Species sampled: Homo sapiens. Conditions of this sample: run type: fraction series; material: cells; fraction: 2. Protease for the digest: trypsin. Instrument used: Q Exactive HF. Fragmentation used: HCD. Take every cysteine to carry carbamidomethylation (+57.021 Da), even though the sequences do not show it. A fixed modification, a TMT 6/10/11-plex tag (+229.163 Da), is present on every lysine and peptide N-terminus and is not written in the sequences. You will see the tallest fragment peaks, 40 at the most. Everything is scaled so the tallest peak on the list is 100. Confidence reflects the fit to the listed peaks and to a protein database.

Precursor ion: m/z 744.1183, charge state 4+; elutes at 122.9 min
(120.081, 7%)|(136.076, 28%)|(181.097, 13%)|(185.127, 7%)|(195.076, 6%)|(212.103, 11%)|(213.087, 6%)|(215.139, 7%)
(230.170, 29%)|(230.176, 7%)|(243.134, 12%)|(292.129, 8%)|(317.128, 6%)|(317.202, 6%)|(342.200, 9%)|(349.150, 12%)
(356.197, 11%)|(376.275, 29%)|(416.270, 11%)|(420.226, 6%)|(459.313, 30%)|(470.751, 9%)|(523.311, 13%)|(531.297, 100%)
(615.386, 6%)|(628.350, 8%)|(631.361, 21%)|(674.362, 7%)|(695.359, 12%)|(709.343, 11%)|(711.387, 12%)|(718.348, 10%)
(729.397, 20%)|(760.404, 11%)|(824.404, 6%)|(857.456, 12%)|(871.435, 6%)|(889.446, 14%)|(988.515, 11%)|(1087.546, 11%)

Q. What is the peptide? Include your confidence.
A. SVDPTQTEYQGMIEIVEEGDM[Oxidation]K
Estimated confidence: 99%

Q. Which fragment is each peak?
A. 136.076 immonium Y | 213.087 internal DP | 215.139 internal IE-CO | 230.170 tag ion | 243.134 internal IE | 292.129 internal YQ | 317.128 internal QGM | 317.202 b1+ | 342.200 internal EIV | 349.150 internal YQG | 376.275 y1+ | 416.270 b2+ | 459.313 y2-CH4SO+ | 523.311 y2+ | 531.297 b3+ | 628.350 b4+ | 631.361 y4-CH4SO+ | 695.359 y4+ | 711.387 b5-H2O+ | 729.397 b5+ | 760.404 y5-CH4SO+ | 824.404 y5+ | 857.456 b6+ | 889.446 y6-CH4SO+ | 988.515 y7-CH4SO+ | 1087.546 b8+

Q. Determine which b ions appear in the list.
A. b1, b2, b3, b4, b5, b6 and b8.